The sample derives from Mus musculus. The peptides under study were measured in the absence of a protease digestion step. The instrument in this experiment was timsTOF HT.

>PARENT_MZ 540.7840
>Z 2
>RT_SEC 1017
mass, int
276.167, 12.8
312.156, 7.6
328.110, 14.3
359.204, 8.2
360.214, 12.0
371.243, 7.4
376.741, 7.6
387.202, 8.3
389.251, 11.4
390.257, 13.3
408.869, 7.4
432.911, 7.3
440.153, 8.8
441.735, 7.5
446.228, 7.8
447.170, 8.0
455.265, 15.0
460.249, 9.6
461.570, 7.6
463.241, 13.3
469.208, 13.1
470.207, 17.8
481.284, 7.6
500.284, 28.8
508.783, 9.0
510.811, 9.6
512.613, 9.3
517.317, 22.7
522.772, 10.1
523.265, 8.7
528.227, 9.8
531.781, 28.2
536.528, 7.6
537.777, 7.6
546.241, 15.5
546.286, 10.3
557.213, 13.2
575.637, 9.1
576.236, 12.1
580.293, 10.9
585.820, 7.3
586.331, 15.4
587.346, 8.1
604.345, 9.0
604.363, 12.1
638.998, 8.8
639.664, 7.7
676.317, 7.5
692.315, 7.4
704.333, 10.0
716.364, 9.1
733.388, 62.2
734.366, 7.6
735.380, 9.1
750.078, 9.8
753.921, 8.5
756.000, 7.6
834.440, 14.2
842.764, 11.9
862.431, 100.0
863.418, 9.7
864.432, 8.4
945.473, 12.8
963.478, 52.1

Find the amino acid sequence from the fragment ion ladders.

The precursor ion at m/z 540.7840 carries charge 2+, so its neutral mass is 1079.553 Da.

b ions read from the N-terminal end; the starting point is a proton (1.007):
b2 276.167: +275.160 = maybe F + K; order not shown
b3 389.251: +113.084 = L/I
b4 517.317: +128.066 = Q
b5 604.345: +87.028 = S
b6 733.388: +129.043 = E
b7 862.431: +129.043 = E
b8 963.478: +101.047 = T
From the last b ion up to MH+ less water: 99.07 = V

Combined: [gap 275.160]LQSEETV. These steps give only the mass of each gap. Any L could be I.

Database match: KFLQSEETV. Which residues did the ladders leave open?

KF accounts for the 275.160 gap (calc. 275.163).
Peptide mass: 1079.550 Da (calculated).

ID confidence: 99%
Interpreted peaks:
mz,ion
692.32,y6
276.17,b2
389.25,b3
517.32,b4
604.35,b5
733.39,b6
862.43,b7
963.48,b8
546.24,y5-H2O
371.24,b3-H2O
500.28,b4-NH3
586.33,b5-H2O
716.36,b6-NH3
945.47,b8-H2O
834.44,a7
531.78,precursor-H2O++
447.17,int(SEET)